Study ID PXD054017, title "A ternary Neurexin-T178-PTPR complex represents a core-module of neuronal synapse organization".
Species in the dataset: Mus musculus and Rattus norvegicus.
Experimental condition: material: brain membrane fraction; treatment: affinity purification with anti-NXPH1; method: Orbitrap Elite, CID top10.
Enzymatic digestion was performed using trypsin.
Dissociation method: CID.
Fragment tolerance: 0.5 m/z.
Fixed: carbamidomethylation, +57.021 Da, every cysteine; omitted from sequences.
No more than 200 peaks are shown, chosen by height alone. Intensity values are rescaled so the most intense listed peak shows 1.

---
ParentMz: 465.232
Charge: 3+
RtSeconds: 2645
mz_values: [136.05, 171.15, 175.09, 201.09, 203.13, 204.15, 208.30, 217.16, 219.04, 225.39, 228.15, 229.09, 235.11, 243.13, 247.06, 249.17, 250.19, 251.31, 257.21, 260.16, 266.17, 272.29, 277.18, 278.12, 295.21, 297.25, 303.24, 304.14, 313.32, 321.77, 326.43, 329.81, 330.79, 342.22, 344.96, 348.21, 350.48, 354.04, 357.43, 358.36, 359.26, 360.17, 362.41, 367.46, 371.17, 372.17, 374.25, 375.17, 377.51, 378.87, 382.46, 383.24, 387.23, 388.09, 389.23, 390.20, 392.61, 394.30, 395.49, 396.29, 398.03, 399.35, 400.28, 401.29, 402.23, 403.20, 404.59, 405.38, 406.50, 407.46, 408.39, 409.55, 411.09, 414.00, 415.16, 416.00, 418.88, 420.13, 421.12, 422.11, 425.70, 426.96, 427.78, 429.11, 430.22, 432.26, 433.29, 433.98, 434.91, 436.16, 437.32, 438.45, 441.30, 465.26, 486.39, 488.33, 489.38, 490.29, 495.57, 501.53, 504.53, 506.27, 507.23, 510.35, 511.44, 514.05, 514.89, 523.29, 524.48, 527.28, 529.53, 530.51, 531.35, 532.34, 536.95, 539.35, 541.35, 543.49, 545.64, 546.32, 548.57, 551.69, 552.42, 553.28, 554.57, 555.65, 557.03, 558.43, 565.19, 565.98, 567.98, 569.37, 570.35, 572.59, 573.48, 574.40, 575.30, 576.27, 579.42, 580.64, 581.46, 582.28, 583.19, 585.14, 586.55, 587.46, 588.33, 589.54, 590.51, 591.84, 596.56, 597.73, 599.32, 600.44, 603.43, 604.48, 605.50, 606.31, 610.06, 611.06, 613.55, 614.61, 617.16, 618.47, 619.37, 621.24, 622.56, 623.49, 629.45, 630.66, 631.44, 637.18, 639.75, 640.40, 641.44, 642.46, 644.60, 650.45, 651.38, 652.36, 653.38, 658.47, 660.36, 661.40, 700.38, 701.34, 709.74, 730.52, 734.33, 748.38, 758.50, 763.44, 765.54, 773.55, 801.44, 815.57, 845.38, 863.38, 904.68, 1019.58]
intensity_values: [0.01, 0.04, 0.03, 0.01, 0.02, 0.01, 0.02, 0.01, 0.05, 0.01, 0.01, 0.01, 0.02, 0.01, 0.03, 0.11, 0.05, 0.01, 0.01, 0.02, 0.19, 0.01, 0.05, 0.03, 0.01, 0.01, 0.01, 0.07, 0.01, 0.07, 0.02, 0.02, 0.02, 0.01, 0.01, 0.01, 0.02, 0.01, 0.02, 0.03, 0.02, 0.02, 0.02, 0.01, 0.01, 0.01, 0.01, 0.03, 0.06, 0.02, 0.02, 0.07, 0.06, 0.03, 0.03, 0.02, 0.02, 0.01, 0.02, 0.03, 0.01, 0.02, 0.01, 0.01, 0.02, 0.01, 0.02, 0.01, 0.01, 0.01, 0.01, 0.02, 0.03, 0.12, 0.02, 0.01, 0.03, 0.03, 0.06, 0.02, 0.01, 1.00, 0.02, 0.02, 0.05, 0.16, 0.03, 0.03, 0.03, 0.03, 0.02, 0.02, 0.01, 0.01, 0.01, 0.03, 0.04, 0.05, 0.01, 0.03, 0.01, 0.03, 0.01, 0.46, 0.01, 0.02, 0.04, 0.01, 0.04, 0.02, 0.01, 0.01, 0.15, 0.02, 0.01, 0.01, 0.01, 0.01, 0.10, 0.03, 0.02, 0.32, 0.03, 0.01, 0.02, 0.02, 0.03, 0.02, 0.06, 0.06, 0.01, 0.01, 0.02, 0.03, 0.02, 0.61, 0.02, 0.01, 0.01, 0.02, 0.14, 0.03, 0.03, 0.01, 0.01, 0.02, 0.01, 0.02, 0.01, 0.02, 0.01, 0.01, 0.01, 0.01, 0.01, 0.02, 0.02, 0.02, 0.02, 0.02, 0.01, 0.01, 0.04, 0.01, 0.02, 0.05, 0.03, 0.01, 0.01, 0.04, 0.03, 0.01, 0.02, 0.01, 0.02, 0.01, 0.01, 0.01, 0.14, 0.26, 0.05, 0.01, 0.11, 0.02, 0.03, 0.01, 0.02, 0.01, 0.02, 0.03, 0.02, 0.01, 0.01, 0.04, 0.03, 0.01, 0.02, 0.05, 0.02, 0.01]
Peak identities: {"175.09": "y1", "219.04": "a2", "247.06": "b2", "266.17": "y4^2", "304.14": "y2", "375.17": "b3", "387.23": "y6^2", "426.96": "y10^3", "432.26": "y3", "433.29": "y3 M+1", "490.29": "b4", "510.35": "y8^2", "531.35": "y4", "532.34": "y4 M+1", "545.64": "b9^2", "574.40": "y9^2", "621.24": "b5", "660.36": "y5", "661.40": "y5 M+1", "734.33": "b6", "773.55": "y6", "863.38": "b7"}
Suggested sequence: DMKDMLEVKER 99%
Molecular formula: C57H100N16O20S2; Backbone bonds with an ion: 10 of 10; Residues whose order the peaks leave open: none